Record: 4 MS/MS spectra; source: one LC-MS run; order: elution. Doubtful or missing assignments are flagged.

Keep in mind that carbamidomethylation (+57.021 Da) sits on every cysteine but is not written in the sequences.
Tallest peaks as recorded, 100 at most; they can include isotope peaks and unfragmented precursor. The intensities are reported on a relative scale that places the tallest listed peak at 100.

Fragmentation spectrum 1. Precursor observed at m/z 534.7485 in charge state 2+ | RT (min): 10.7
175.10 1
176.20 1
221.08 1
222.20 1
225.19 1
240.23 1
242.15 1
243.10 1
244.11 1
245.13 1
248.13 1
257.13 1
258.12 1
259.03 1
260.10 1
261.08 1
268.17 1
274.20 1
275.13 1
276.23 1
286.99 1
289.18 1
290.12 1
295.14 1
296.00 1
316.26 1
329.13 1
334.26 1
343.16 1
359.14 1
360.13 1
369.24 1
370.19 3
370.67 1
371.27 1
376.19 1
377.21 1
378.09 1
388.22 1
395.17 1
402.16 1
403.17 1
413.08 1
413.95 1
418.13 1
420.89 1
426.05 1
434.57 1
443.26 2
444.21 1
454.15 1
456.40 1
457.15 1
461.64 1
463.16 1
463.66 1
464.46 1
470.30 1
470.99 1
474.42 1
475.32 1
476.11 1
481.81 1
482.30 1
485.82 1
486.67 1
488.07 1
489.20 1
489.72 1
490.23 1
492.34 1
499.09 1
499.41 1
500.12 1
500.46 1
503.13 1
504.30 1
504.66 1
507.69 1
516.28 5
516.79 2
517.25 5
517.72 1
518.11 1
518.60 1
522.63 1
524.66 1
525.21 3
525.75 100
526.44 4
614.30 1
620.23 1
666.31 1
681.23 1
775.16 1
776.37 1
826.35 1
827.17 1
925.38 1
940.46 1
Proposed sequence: none found

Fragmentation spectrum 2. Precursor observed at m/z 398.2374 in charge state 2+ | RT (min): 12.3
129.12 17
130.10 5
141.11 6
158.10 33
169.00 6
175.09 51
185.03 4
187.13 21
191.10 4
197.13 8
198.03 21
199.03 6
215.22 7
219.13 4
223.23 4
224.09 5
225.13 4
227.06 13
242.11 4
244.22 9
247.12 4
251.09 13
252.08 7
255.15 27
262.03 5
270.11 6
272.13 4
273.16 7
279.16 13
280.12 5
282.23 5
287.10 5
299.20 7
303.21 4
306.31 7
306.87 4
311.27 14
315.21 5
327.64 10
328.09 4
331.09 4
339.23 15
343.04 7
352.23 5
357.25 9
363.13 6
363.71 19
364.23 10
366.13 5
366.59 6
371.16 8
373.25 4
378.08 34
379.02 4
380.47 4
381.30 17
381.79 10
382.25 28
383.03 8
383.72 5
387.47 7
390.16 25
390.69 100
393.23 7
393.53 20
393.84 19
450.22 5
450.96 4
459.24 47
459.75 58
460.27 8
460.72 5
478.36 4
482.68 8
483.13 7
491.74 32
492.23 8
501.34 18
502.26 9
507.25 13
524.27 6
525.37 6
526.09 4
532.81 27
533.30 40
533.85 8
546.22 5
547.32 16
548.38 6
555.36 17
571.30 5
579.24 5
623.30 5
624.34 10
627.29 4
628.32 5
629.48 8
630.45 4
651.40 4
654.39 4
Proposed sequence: unknown

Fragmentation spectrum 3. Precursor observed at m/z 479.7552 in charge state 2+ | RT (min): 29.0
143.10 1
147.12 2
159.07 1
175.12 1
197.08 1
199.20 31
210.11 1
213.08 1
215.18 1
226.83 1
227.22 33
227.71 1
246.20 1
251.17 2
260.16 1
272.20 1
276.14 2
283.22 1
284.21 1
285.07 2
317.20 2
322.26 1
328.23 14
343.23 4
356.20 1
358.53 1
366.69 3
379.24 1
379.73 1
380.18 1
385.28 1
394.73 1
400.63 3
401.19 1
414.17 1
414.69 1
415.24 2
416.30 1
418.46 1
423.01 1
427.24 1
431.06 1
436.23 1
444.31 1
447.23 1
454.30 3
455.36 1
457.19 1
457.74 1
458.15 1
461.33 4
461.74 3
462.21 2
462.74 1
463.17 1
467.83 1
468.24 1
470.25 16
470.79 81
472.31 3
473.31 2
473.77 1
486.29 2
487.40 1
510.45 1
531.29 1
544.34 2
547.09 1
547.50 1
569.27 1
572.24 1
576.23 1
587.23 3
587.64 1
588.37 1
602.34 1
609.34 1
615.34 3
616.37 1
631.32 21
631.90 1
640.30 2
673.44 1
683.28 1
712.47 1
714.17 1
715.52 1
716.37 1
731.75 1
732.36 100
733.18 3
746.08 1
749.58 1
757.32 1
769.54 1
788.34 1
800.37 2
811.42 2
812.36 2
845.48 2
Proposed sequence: IITPEEEK
Probability: 75%
Interpreted peaks:
y6	732.36
precursor-H2O++	470.79
b2	227.22
a2	199.20
y5	631.32
b3	328.23
y6 M+1	733.18
y6++	366.69
y7	845.48

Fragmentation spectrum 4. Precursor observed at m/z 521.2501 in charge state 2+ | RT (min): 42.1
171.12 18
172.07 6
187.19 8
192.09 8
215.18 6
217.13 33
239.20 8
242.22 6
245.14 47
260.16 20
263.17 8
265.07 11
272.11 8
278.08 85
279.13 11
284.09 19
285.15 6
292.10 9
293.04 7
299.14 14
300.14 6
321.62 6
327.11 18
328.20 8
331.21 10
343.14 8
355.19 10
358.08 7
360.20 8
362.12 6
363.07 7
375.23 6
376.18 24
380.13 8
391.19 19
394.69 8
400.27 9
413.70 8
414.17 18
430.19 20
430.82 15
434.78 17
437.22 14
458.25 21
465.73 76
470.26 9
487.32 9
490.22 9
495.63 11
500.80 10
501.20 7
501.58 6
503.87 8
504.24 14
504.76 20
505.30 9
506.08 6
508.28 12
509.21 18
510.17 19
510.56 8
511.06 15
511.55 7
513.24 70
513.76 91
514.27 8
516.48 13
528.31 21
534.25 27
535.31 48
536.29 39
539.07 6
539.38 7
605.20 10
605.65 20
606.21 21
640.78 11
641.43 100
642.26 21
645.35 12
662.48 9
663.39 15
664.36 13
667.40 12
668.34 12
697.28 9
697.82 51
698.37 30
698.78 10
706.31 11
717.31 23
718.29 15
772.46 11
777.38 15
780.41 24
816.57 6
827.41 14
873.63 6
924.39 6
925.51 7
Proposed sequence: unidentified

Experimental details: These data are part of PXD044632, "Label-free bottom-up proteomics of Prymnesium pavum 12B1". The sample was obtained from Prymnesium parvum. Experimental condition: strain: 12B1; material: lyophilized cell pellet; extract: tryptic peptides (urea/SDS lysate). Digestion: trypsin. Spectra were recorded on Orbitrap Fusion using CID fragmentation. Fragment masses are of low resolution, good to about 0.5 m/z.